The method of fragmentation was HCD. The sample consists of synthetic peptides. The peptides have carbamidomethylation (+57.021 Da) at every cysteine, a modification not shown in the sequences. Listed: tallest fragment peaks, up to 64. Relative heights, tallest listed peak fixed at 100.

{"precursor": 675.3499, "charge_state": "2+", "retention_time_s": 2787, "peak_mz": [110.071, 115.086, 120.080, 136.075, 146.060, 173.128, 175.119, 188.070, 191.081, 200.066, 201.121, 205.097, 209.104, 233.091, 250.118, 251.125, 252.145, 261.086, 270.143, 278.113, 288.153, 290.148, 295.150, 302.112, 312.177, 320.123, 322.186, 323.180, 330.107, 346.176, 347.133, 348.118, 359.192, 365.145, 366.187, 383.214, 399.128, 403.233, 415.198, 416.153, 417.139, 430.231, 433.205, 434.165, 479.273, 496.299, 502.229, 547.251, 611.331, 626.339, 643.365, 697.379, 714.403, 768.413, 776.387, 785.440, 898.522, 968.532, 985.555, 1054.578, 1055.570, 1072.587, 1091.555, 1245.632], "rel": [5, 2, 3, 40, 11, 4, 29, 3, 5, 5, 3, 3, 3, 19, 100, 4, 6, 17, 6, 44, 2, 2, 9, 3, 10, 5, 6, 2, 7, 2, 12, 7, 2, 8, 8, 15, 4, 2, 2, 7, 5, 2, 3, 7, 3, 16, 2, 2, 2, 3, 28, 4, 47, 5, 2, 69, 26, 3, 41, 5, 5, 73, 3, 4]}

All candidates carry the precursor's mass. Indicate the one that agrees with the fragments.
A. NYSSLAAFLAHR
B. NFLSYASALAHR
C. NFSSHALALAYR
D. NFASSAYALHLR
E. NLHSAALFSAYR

A, i.e. NYSSLAAFLAHR. b and y ions matched: 12 for A, 4 for B, 1 for C, 1 for D and 1 for E.

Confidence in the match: 0.99
Fragment ions:
250.118  a2
1072.587  y10
785.440  y7
714.403  y6
278.113  b2
985.555  y9
136.075  Y immonium
175.119  y1
643.365  y5
898.522  y8
261.086  b2-NH3
496.299  y4
383.214  y3
347.133  b3-H2O
312.177  y2
295.150  y2-NH3
365.145  b3
366.187  y3-NH3
434.165  b4-H2O
348.118  b3-NH3
270.143  internal SSL-H2O
322.186  internal LAH
110.071  H immonium
768.413  y7-NH3
1055.570  y10-NH3
1054.578  y10-H2O
697.379  y6-NH3
173.128  internal SL-CO
968.532  y9-NH3
209.104  internal AH
479.273  y4-NH3
201.121  internal SL
120.080  F immonium
626.339  y5-NH3
290.148  internal AAF
288.153  internal SSL
547.251  b5-H2O
403.233  internal LAAF
359.192  internal SSLA